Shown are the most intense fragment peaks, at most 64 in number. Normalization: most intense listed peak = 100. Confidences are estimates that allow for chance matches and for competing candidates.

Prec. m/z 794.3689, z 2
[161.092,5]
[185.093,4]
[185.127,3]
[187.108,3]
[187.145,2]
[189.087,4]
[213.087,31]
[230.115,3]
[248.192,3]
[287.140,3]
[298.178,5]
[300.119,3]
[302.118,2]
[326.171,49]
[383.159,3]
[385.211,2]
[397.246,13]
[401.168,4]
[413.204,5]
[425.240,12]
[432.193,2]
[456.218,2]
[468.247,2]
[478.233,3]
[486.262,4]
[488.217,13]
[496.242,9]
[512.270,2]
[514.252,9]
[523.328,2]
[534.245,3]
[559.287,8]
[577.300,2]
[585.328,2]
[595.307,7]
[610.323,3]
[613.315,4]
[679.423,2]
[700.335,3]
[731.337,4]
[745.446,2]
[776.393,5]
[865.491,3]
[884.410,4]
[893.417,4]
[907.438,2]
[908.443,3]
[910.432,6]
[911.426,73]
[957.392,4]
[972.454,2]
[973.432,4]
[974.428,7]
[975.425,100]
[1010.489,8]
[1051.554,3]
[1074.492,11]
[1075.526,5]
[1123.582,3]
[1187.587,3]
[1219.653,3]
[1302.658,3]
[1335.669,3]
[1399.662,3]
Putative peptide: TSPDLVPM[Oxidation]GDWTSR[Label:13C(6)15N(4)], probability 99%
Molecular formula: C61[13C]6H104N14[15N]4O24S | Precursor mass error: -2.6 ppm | Cleavages seen: 7 of 13 | Protein's organism: Homo sapiens | Precursor neutral mass: 1586.723 Da | Order not fixed by the main ion series: T1-S2, P3-D4, P7-M8, G9-D10, W11-S13
Fragment assignments:
- a2, 161.092
- y1, 185.127
- b2, 189.087
- int(SPD), 300.119
- int(PM[Oxidation]G), 302.118
- int(PDL), 326.171
- b4-H2O, 383.159
- b4, 401.168
- int(SPDL), 413.204
- int(PDLV), 425.240
- y8-CH4SO++, 456.218
- y8++, 488.217
- b5-H2O, 496.242
- b5, 514.252
- y4, 559.287
- a6, 585.328
- b6-H2O, 595.307
- b6, 613.315
- y12++, 700.335
- y6, 731.337
- y8-CH4SO, 911.426
- y8, 975.425
- y9-CH4SO, 1010.489
- y9, 1074.492
- y10-CH4SO, 1123.582
- y10, 1187.587
- y12-CH4SO, 1335.669
- y12, 1399.662

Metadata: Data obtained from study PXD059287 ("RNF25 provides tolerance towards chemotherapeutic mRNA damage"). Sample origin: Homo sapiens. SILAC HAP1 lysates (RIPA, 500 mM NaCl, sonication) pooled 1:1:1, acetone precipitated, trypsin digested; diGly antibody or TiO2 enrichment, SCX fractionation, StageTips; nanoLC C18 55 cm, DDA top15 HCD on Orbitrap. Experimental condition: strain: HAP1; material: cells; dose: 5 µM; time: 4 hours; extract: diGly (ubiquitin remnant) peptide enrichment. The digesting enzyme was trypsin. Tandem mass spectra were obtained on Q Exactive Plus by means of HCD fragmentation.